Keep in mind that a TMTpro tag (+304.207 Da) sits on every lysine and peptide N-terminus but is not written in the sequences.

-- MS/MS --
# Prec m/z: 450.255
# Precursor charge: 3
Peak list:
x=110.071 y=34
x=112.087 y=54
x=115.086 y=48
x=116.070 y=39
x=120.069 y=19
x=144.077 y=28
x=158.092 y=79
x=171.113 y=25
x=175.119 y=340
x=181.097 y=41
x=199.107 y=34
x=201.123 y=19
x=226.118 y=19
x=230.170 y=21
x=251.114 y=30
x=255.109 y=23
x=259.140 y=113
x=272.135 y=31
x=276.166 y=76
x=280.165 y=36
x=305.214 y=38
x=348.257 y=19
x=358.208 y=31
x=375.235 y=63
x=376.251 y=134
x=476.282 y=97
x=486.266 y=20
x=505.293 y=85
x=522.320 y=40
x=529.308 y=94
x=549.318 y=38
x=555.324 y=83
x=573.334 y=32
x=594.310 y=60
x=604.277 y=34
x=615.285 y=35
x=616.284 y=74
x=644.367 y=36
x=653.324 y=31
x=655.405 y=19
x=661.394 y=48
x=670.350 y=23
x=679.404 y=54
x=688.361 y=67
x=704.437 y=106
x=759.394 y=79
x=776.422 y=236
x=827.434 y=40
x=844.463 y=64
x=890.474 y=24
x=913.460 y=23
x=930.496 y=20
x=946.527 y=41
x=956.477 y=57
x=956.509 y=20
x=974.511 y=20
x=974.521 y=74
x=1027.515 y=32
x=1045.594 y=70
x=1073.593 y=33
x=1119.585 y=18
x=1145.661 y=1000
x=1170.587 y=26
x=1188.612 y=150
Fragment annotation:
m/z 175.119: y1
m/z 276.166: y2
m/z 375.235: y3
m/z 476.282: y4
m/z 573.334: y5
m/z 688.361: y6
m/z 844.463: y7
m/z 376.251: b1
m/z 505.293: b2
m/z 661.394: b3
m/z 776.422: b4
m/z 974.521: b6
m/z 1073.593: b7
m/z 158.092: y1-NH3
m/z 259.140: y2-NH3
m/z 358.208: y3-NH3
m/z 555.324: y5-H2O
m/z 670.350: y6-H2O
m/z 827.434: y7-NH3
m/z 956.477: y8-NH3
m/z 644.367: b3-NH3
m/z 759.394: b4-NH3
m/z 956.509: b6-H2O
m/z 348.257: a1
m/z 946.527: a6
m/z 1045.594: a7
m/z 171.113: internal PT-CO
m/z 181.097: internal PT-H2O
m/z 199.107: internal PT
m/z 201.123: internal TV
m/z 272.135: internal RD
m/z 112.087: Imm-R-NH3
m/z 305.214: cleaved tag
What it could be:
- AERDPTVTR: 0.99
Modified residues: only the fixed ones
Monoisotopic mass: 1347.7431 Da
Bonds covered: 8 of 8
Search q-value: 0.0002
Precursor neutral mass: 1347.743 Da

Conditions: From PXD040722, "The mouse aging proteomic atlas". Sample species: Mus musculus. The sample: strain: C57BL/6J; genotype: wild type; mixed in run: ages 6, 15, 24 and 30 months. The protein sample was treated with trypsin for digestion. The experiment used Orbitrap Fusion Lumos as its mass spectrometer.